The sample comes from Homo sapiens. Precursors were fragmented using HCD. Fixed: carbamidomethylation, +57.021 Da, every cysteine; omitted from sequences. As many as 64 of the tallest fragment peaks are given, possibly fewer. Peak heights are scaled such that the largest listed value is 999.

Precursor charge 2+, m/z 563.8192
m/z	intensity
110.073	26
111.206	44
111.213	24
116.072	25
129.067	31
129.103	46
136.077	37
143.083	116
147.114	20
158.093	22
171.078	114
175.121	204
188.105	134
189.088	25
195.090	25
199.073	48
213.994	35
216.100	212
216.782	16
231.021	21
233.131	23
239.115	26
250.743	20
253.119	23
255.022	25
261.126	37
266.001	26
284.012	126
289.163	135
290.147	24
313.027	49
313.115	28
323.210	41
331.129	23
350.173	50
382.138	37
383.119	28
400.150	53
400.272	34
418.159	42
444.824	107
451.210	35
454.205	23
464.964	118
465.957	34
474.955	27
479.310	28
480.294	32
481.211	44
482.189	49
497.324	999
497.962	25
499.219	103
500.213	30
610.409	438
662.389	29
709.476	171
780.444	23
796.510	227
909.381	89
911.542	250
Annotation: y1 at 175.121 | y3 at 400.272 | y4 at 497.324 | y5 at 610.409 | y6 at 709.476 | y7 at 796.510 | y8 at 911.542 | b2 at 216.100 | b3 at 331.129 | b4 at 418.159 | y1-17 at 158.093 | y4-18 at 479.310 | y4-17 at 480.294 | b2-17 at 199.073 | b3-18 at 313.115 | b4-18 at 400.150 | b5-18 at 499.219 | a2 at 188.105 | PPK internal at 323.210
Peptide call: NTDSVLPPKR (confidence 0.99)
Molecular formula: C48H83N15O16; Theoretical neutral mass: 1125.6142 Da; Precursor mass error: +8.5 ppm; Intensity explained: 62%; Organism: Homo sapiens